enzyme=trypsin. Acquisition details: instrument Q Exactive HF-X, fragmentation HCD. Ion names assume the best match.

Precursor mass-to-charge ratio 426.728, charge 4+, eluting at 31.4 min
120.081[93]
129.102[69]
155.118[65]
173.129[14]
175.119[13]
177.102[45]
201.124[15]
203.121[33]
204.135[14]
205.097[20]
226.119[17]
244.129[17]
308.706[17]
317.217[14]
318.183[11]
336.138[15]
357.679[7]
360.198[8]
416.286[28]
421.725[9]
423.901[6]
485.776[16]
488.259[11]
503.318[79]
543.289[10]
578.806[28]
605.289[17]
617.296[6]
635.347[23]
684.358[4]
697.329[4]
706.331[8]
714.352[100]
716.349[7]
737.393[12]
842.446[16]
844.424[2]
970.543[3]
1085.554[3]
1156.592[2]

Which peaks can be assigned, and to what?
imm(F) 120.081
y1 175.119
int(GF-CO) 177.102
a2 203.121
int(GF) 205.097
int(DK) 244.129
int(GFL) 318.183
int(MGF) 336.138
y6^2 357.679
y3 360.198
y7^2 421.725
y11^3 423.901
y8^2 485.776
y4 488.259
y9^2 543.289
y10^2 578.806
y5 617.296
y11^2 635.347
y6-NH3 697.329
y6 714.352
b7-H2O 716.349
y13^2 737.393
y7 842.446
b8-H2O 844.424
y8 970.543
y9 1085.554
y10 1156.592

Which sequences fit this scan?
* VMGFLADKKPEQGQR (confidence 99%)

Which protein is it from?
Cleavage and polyadenylation specificity factor subunit 3 (Cpsf3, Q9QXK7), residues 466 to 480.

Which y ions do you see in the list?
y1, y3, y4, y5, y6, y7, y8, y9, y10, y11 and y13.

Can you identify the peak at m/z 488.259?
The peak at m/z 488.259 belongs to y4, i.e. the last 4 residues (QGQR), charge 1+.